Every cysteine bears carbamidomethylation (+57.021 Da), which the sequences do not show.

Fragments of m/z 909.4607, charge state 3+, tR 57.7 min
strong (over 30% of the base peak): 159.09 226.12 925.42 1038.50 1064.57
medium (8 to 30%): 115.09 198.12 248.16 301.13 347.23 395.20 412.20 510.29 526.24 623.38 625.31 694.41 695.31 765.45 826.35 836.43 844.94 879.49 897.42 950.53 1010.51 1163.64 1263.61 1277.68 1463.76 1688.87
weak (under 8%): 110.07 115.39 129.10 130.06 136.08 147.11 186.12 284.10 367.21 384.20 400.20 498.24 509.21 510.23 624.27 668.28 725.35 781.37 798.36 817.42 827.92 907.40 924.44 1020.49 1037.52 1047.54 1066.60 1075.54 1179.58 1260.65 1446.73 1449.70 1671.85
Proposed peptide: GSIHN[+0.9840]NAMVLPQWNVNANAALYVTK
Confidence in the match: 95%
Next best: GSIHNN[+0.9840]AMVLPQWNVNANAALYVTK - 5%
Mods: deamidation on N5
Monoisotopic mass: 2725.3646 Da
Bond coverage: 20 of 24
Neutral mass: 2725.360 Da
Order not fixed by the main ion series: G1-H4, P11-Q12
Matched peaks for the leading candidate:
  110.07 imm H
  129.10 y1-H2O
  136.08 imm Y
  147.11 y1
  159.09 imm W
  198.12 PQ-CO internal
  226.12 PQ internal
  248.16 y2
  301.13 WN internal
  347.23 y3
  367.21 a4
  395.20 b4
  400.20 WNV internal
  412.20 PQW internal
  510.23 b5
  510.29 y4
  526.24 PQWN internal
  623.38 y5
  624.27 b6
  625.31 PQWNV internal
  694.41 y6
  695.31 b7
  725.35 b13++
  765.45 y7
  798.36 a8
  826.35 b8
  836.43 y15-NH3++
  844.94 y15++
  879.49 y8
  897.42 a9
  907.40 b9-H2O
  925.42 b9
  950.53 y9
  1010.51 a10
  1020.49 b10-H2O
  1038.50 b10
  1047.54 y10-NH3
  1064.57 y10
  1163.64 y11
  1260.65 y12-NH3
  1263.61 b12
  1277.68 y12
  1446.73 y13-NH3
  1449.70 b13
  1463.76 y13
  1671.85 y15-NH3
  1688.87 y15

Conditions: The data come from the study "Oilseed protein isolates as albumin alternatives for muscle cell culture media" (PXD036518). Alkaline extraction (pH 12.5), acid precipitation (pH 4.5), resolubilization at pH 7.2, 3 kDa ultrafiltration; DTT/IAA, S-trap trypsin digestion; nanoLC C18 100-min gradient, Orbitrap Exploris 480 DDA. Sample details: organism: Brassica napus; material: rapeseed protein isolate; extract: alkaline extraction, acid precipitation, soluble at pH 7.2, ultrafiltration 3 kDa. The protein sample was treated with trypsin for digestion. MS/MS on Orbitrap Exploris 480, fragmentation by HCD.